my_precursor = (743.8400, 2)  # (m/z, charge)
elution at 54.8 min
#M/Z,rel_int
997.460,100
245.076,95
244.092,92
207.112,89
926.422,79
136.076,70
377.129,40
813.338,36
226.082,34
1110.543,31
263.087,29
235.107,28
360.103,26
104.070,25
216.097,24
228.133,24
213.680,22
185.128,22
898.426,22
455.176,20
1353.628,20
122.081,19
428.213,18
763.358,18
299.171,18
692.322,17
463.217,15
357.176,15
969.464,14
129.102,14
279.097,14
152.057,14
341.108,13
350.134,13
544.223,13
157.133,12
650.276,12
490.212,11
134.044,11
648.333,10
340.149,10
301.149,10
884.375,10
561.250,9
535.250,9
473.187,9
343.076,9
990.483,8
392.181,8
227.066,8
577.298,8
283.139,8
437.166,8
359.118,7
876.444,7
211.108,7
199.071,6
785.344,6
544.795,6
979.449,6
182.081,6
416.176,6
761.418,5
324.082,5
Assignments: 134.04 [y1]; 263.09 [y2]; 377.13 [y3]; 490.21 [y4]; 561.25 [y5]; 235.11 [b2]; 350.13 [b3]; 535.25 [b5]; 650.28 [b6]; 813.34 [b7]; 926.42 [b8]; 997.46 [b9]; 1110.54 [b10]; 1353.63 [b12]; 245.08 [y2-H2O]; 359.12 [y3-H2O]; 360.10 [y3-NH3]; 473.19 [y4-NH3]; 544.22 [y5-NH3]; 979.45 [b9-H2O]; 207.11 [a2]; 785.34 [a7]; 898.43 [a8]; 969.46 [a9]; 157.13 [int. IA-CO]; 185.13 [int. IA]; 216.10 [int. NE-CO]; 226.08 [int. NE-H2O]; 228.13 [int. LN]; 244.09 [int. NE]; 279.10 [int. YD]; 299.17 [int. ALN]; 301.15 [int. DGK]; 357.18 [int. LNE]; 392.18 [int. DYI]; 416.18 [int. DGKD]; 428.21 [int. ALNE]; 463.22 [int. DYIA]; 136.08 [imm Y]
Putative peptide: AYDGKDYIALNED (confidence 0.50) or AYDGKDYLALNED (confidence 0.50)
The I/L forms fit the peaks equally well.
Measured neutral mass: 1485.665 Da

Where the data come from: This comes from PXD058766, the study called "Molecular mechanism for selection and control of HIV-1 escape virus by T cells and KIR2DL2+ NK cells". Species listed for the study: Homo sapiens and Human immunodeficiency virus 1. Conditions of this sample: strain: CD4.221-C*12:02; material: B lymphoblastoid cells; treatment: HIV-1 NL4-3 infection; genotype: virus wild type; time: 3 days post infection; extract: HLA class I peptides (W6/32 immunoprecipitation); fraction: even fraction pool. Was there a digestion step? No, the peptides were measured without protease treatment. The peptides were measured on Q Exactive HF.